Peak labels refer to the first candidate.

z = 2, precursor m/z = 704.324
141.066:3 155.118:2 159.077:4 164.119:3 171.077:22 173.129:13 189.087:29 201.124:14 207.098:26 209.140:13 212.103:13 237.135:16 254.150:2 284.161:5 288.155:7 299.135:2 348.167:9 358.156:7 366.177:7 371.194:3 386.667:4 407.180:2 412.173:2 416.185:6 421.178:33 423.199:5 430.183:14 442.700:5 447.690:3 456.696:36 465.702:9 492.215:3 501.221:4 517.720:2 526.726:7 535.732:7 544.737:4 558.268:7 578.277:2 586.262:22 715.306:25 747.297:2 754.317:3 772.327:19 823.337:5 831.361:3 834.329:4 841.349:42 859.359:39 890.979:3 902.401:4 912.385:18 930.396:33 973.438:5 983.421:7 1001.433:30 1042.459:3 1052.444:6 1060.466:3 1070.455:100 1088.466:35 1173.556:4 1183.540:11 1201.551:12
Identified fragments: 207.098 = y2; 237.135 = b2; 366.177 = b3; 423.199 = b4; 586.262 = b5; 715.306 = b6; 772.327 = b7; 386.667 = b7(2+); 859.359 = b8; 430.183 = b8(2+); 930.396 = b9; 465.702 = b9(2+); 1001.433 = b10; 501.221 = b10(2+); 1088.466 = b11; 544.737 = b11(2+); 1201.551 = b12; 189.087 = y2-18; 348.167 = b3-18; 754.317 = b7-18; 841.349 = b8-18; 421.178 = b8-18(2+); 912.385 = b9-18; 456.696 = b9-18(2+); 983.421 = b10-18; 492.215 = b10-18(2+); 1070.455 = b11-18; 535.732 = b11-18(2+); 1183.540 = b12-18; 209.140 = a2; 558.268 = a5; 831.361 = a8; 902.401 = a9; 973.438 = a10; 1060.466 = a11; 1173.556 = a12; 141.066 = int. SA-18; 159.077 = int. SA; 173.129 = int. SI-28; 201.124 = int. SI; 288.155 = int. SIS
Best candidate: HVEGYEGSAASIST (almost certain)
Monoisotopic mass: 1406.6314 Da
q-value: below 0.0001
Protein: Disintegrin and metalloproteinase domain-containing protein 8 (Adam8, Q05910)
Organism: Mus musculus
Neutral mass: 1406.633 Da

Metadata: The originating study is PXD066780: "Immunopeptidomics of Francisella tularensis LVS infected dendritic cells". MHC-II (I-Ab) complexes were immunoprecipitated with Y-3P antibody, acid-eluted and cleaned by SCX and C18 solid-phase extraction. Bacterial pellets were lysed in SDC and digested with Lys-C/trypsin. Nano-LC C18 reversed phase with positive-mode HCD DDA on a Q Exactive. No protease step here; the peptides were measured undigested. Measurements were performed with Q Exactive as the instrument.